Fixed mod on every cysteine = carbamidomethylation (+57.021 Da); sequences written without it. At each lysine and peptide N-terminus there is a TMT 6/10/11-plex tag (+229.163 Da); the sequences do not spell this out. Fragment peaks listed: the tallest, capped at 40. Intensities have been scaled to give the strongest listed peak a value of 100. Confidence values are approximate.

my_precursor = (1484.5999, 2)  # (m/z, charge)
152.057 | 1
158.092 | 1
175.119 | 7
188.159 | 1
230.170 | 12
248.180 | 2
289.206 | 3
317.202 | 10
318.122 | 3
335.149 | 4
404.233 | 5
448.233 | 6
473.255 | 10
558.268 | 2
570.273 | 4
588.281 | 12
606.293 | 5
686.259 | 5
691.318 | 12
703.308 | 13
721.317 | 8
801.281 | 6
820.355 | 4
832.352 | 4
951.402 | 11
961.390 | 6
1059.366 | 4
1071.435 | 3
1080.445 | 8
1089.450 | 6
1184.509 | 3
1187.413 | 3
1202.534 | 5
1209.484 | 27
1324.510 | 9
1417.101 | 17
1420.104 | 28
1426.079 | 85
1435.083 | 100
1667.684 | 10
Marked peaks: 1209.484 = y(9), 703.308 = b(5)-H3PO4, 588.281 = b(4)-H3PO4, 230.170 = whole tag, 691.318 = y(5), 951.402 = y(7), 473.255 = b(3)-H3PO4, 1667.684 = y(13), 317.202 = b(1), 1324.510 = y(10), 1080.445 = y(8), 175.119 = y(1), 1089.450 = b(8)-H3PO4, 961.390 = b(7)-H3PO4, 801.281 = b(5), 448.233 = y(3), 1202.534 = b(9)-H3PO4, 404.233 = b(2), 686.259 = b(4), 820.355 = y(6), 832.352 = b(6)-H3PO4, 1059.366 = b(7), 335.149 = y(2), 289.206 = a(1), 318.122 = y(2)-NH3, 158.092 = y(1)-NH3
Interpretation: SSS[+79.9663]DDEEQLTELDEEMENEICR with an M+1 precursor [95%]
Mods: phosphorylation on S3
Formula: C111[13C]4H185N29[15N]O55PS2
Intensity explained: 44%
Bonds covered: 15 of 21
From protein: Protein SAAL1 (SAAL1, Q96ER3)
Residues: 54-75
Taxon: Homo sapiens
Precursor neutral mass: 2967.185 Da (M+1 peak)
Residues whose order the peaks leave open: S3-D4, Q8-L9, T10-L12, N18-E19

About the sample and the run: Organism: Homo sapiens. Enzyme used for proteolysis: trypsin. Measured on Q Exactive.